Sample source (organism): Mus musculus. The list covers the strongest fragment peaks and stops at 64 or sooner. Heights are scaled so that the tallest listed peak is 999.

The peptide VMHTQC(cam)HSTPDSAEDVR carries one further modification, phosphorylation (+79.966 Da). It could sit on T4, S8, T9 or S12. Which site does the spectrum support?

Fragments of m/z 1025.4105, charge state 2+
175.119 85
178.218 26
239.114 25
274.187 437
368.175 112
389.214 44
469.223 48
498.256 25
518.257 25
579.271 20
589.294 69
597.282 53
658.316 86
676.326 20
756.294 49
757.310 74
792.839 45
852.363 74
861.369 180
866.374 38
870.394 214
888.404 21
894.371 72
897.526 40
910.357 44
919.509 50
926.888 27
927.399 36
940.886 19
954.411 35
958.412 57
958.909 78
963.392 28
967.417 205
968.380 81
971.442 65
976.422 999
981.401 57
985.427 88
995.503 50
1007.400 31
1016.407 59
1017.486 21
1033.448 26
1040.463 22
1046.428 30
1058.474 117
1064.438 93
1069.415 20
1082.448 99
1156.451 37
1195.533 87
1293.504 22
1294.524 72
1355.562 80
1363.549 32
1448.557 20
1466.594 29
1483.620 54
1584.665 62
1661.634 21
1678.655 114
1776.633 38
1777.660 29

The site of modification is S12; the peptide is VMHTQC(cam)HSTPDS(ph)AEDVR. There is a fit between y8 at 968.380, b9 at 1082.448 and b11 at 1294.524 and S12, and none between y8 at 968.380, b9 at 1082.448 and b11 at 1294.524 and T9. Putting the modification on S12 matches y8 at 968.380, b9 at 1082.448 and b11 at 1294.524; putting it on S8 does not. The evidence from b6 at 757.310, y8 at 968.380 and b9 at 1082.448 fits S12 and not T4.

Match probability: 99%
Peak assignments: 175.119 = y1 | 239.114 = int HT | 274.187 = y2 | 368.175 = b3 | 389.214 = y3 | 469.223 = b4 | 518.257 = y4 | 579.271 = b5-18 | 589.294 = y5 | 597.282 = b5 | 658.316 = y6-98 | 756.294 = y6 | 757.310 = b6 | 792.839 = y14-98^2 | 861.369 = y15-98^2 | 866.374 = a7 | 870.394 = y8-98 | 894.371 = b7 | 910.357 = y15^2 | 926.888 = y16-98^2 | 927.399 = y16-98^2 isotope | 963.392 = b8-18 | 968.380 = y8 | 971.442 = y9-98 | 976.422 = precursor-98^2 | 981.401 = b8 | 1016.407 = precursor-18^2 | 1058.474 = y10-98 | 1064.438 = b9-18 | 1069.415 = y9 | 1082.448 = b9 | 1156.451 = y10 | 1195.533 = y11-98 | 1293.504 = y11 | 1294.524 = b11 | 1355.562 = y12-98 | 1363.549 = b12-98 | 1483.620 = y13-98 | 1584.665 = y14-98 | 1678.655 = b15-98 | 1776.633 = b15 | 1777.660 = b15 isotope